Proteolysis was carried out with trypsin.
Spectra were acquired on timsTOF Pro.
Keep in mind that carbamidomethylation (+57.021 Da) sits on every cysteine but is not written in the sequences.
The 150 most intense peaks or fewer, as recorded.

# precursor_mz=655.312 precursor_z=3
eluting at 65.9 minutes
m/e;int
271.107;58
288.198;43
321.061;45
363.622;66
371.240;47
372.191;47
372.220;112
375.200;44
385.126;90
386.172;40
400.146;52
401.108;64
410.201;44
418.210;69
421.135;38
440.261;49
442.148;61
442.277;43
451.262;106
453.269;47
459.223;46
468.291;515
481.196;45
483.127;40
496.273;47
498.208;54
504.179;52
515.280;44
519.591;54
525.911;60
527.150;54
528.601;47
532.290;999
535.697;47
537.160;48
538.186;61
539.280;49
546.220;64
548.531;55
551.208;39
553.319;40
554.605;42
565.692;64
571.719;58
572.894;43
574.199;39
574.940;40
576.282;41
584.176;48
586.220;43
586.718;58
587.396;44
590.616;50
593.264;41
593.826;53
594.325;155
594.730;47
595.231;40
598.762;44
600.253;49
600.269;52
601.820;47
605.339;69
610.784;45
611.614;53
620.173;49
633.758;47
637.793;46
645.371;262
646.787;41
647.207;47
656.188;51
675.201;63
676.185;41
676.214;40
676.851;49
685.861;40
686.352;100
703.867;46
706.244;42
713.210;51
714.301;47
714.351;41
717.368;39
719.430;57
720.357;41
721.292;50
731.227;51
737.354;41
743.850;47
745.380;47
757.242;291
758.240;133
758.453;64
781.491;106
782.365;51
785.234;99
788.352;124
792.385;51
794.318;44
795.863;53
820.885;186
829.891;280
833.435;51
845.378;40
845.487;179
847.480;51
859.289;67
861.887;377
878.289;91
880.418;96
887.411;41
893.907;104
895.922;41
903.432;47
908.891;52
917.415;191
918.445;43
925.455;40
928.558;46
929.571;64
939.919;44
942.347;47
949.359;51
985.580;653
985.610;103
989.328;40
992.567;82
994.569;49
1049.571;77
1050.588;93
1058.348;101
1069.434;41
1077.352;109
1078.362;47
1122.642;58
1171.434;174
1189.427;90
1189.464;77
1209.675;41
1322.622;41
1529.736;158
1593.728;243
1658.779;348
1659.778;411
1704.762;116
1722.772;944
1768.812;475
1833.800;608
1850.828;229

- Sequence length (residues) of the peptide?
  Residue count: 16.

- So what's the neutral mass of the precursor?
  Using (m/z − 1.00728) × 3, the mass is 1962.914 Da.

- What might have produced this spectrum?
  1. LQECCSHGFSLIPM[Oxidation]LR | 0.99

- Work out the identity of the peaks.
  y2 at 288.198, y4 at 532.290, y5 at 645.371, y6 at 758.453, y7 at 845.487, y8 at 992.567, y9 at 1049.571, y10²⁺ at 593.826, y13 at 1593.728, y14 at 1722.772, y14²⁺ at 861.887, y15 at 1850.828, y3-CH4SO at 371.240, y3-NH3 at 418.210, y4-CH4SO at 468.291, y7-CH4SO at 781.491, y8-CH4SO at 928.558, y9-CH4SO at 985.580, y10-CH4SO at 1122.642, y11-CH4SO at 1209.675, y13-CH4SO at 1529.736, y14-CH4SO at 1658.779, y14-H2O at 1704.762, y14-CH4SO²⁺ at 829.891, y15-NH3 at 1833.800, y15-NH3²⁺ at 917.415, b9-H2O²⁺ at 551.208, b10-NH3 at 1189.427, b10-H2O²⁺ at 594.730, int(CSH) at 385.126, int(CSHG) at 442.148, b10-H2O²⁺+i at 595.231, y14-CH4SO+i at 1659.778

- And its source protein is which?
  Complement C4 (LOC106573398, A0ABM3EVL7, Salmo salar), residues 679 to 694 (shared; other genes: 2).